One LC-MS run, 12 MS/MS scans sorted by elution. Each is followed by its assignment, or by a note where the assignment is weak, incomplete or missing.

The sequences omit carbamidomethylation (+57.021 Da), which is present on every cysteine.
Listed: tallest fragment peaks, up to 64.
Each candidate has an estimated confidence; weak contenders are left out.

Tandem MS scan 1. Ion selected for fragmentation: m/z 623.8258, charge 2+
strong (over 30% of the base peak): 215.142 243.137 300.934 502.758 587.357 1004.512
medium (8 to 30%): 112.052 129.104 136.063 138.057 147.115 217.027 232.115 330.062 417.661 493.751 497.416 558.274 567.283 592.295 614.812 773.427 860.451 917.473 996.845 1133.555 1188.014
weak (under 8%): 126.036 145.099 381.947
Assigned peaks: no assignments
Best hit: no confident match

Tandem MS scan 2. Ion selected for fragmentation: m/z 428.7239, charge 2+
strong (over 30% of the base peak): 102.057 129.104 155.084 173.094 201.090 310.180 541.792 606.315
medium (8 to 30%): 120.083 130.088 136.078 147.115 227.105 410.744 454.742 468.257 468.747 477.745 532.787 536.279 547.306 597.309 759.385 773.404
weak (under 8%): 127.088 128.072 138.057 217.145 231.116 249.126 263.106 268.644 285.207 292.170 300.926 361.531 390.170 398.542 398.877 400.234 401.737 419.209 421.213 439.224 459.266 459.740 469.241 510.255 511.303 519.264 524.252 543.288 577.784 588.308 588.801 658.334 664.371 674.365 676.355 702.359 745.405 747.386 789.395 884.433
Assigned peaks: no assignments
Best hit: unassigned

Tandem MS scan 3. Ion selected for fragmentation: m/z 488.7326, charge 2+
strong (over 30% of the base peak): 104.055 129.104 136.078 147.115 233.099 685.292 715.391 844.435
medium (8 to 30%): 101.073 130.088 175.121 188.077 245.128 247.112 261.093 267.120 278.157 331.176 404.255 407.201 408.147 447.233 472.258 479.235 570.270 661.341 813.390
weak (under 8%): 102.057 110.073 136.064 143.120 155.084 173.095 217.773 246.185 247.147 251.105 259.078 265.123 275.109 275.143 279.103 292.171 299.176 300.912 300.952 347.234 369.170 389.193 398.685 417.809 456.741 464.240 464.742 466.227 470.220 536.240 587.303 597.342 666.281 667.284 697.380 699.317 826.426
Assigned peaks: no assignments
Best hit: not identified

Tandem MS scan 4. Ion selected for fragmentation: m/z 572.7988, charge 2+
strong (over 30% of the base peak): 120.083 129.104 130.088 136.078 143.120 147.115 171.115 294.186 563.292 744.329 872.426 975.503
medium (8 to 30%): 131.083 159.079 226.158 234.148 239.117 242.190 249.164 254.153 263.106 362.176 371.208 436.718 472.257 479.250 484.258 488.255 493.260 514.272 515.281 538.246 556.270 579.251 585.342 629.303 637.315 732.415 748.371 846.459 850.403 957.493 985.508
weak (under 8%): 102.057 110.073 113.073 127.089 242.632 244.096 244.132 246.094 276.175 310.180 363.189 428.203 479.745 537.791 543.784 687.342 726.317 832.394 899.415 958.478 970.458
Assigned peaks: Imm-F at 120.08; y(1)-H2O at 129.10; y(1)-NH3 at 130.09; Imm-Y at 136.08; y(1) at 147.12; b(2) at 226.16; y(2) at 310.18; b(5) at 514.27; b(7) at 748.37; y(7) at 832.39
Best hit: KPSSNSFSYK
Probability correct: 70%

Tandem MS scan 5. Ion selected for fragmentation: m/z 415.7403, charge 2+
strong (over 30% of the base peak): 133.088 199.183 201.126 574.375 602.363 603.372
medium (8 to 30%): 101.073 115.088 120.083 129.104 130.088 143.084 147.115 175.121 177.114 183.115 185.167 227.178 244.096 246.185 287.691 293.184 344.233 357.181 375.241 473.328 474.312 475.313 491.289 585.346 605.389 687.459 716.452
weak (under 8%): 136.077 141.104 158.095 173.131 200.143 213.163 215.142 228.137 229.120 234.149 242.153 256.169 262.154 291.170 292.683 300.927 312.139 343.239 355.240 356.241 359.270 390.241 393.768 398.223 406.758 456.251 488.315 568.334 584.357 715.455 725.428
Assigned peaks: y(1)-H2O at 129.10; y(1)-NH3 at 130.09; y(1) at 147.12; a(2) at 201.13; b(2) at 229.12; y(2) at 246.19; y(3) at 359.27; y(4) at 488.32; y(5) at 602.36
Best hit: DLNELVK
Probability correct: 85%
Formula: C36H63N9O13
Calculated monoisotopic mass: 829.4545 Da
Probably mixed in: LIQVLSR, charge 2, m/z 414.77; its peaks: y(1) at 175.12; b(2) at 227.18; y(2) at 262.15; b(3) at 355.24; y(3) at 375.24; y(4) at 474.31; y(6) at 715.46

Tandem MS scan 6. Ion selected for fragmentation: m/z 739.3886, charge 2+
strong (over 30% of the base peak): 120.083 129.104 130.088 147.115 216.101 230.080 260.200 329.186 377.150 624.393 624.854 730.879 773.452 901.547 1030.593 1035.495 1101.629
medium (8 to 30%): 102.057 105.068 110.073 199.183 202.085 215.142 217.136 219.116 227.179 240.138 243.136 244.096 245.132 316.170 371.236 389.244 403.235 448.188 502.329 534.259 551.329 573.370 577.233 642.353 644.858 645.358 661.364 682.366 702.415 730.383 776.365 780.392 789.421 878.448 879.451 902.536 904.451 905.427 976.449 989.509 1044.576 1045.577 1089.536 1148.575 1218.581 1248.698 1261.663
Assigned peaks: no assignments
Best hit: unidentified

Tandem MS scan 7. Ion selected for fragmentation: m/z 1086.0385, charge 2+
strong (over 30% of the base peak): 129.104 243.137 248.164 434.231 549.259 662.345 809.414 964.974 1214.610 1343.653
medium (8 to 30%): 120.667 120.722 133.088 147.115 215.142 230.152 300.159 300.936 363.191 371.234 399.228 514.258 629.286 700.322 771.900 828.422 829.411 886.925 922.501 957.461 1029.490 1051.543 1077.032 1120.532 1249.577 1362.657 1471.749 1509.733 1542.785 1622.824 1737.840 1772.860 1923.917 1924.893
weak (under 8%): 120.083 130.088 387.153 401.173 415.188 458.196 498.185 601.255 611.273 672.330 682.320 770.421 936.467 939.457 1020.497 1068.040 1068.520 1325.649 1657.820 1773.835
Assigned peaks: Imm-F at 120.08; a(2) at 129.10; y(1)-NH3 at 130.09; y(1) at 147.12; b(4) at 401.17; b(5) at 514.26; b(6)-H2O at 611.27; b(6) at 629.29; b(12)-NH3++ at 672.33; y(13)++ at 771.90; y(14)++ at 829.41; y(9) at 1068.52; precursor-H2O++ at 1077.03; b(12)-NH3 at 1343.65; y(13) at 1542.79; y(14) at 1657.82
Best hit: VGDEIDPTYIEKTFVMEGK
Probability correct: 35%

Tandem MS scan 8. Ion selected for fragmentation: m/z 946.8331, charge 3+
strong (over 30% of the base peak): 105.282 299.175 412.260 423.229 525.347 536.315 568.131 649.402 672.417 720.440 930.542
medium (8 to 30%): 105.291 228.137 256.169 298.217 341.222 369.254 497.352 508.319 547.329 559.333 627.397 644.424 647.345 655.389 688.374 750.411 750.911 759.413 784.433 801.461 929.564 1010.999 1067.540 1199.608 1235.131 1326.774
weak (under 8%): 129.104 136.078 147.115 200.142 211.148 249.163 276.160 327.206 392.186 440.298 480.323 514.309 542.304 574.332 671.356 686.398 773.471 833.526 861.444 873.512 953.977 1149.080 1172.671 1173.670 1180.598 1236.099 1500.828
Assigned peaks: no assignments
Best hit: unidentified

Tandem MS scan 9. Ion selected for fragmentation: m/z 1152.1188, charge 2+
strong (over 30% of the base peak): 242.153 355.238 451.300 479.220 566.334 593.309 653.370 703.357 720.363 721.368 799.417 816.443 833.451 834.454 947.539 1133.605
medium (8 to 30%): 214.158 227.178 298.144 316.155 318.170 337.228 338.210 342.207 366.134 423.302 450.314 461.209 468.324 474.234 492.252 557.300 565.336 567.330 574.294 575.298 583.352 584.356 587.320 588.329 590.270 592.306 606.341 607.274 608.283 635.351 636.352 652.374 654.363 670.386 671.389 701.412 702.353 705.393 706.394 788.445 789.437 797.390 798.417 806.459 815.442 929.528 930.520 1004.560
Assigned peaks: no assignments
Best hit: not identified

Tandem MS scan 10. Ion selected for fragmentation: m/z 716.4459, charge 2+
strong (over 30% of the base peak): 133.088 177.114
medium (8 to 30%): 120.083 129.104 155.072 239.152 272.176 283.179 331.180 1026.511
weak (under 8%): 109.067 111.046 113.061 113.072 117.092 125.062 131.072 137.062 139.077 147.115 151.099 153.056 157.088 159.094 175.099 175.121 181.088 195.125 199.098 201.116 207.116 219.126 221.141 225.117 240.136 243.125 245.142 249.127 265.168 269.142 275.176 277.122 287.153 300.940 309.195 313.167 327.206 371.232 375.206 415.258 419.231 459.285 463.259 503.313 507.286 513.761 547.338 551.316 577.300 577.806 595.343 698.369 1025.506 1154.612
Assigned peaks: no assignments
Best hit: unassigned

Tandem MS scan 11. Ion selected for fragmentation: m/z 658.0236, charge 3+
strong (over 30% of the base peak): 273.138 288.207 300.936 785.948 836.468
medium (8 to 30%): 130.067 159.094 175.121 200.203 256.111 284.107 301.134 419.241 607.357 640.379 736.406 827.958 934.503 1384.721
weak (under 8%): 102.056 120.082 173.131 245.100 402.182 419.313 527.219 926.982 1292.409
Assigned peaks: Imm-E at 102.06; Imm-W at 159.09; y(1) at 175.12; a(2) at 273.14; b(2)-NH3 at 284.11; y(2) at 288.21; b(2) at 301.13; b(3) at 402.18; y(9)++ at 607.36; y(11)++ at 736.41; y(12)++ at 785.95; y(13)-NH3++ at 827.96; y(13)++ at 836.47
Best hit: NWTVEELREWLLDLR
Probability correct: 90%
Formula: C90H138N24O26
Calculated monoisotopic mass: 1971.0214 Da

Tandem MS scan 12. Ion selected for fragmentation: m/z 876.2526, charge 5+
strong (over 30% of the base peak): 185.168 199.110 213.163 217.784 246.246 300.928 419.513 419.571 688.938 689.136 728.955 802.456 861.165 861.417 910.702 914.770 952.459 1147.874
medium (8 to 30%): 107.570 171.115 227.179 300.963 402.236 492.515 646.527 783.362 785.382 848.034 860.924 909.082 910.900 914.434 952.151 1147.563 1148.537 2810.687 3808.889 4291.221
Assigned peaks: no assignments
Best hit: not identified

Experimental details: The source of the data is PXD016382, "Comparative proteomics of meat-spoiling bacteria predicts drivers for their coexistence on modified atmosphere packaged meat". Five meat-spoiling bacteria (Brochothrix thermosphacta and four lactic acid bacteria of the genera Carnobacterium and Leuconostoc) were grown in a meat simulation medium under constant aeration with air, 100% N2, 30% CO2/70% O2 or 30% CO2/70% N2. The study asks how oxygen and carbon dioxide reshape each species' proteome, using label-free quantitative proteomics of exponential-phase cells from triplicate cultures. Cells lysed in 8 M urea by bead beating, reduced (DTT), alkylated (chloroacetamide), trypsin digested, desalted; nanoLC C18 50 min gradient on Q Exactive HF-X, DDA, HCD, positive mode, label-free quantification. Sample details: material: bacterial cells; medium: meat simulation medium; time: exponential growth phase. The digestion used trypsin. How were the spectra acquired? On Q Exactive HF-X, using HCD.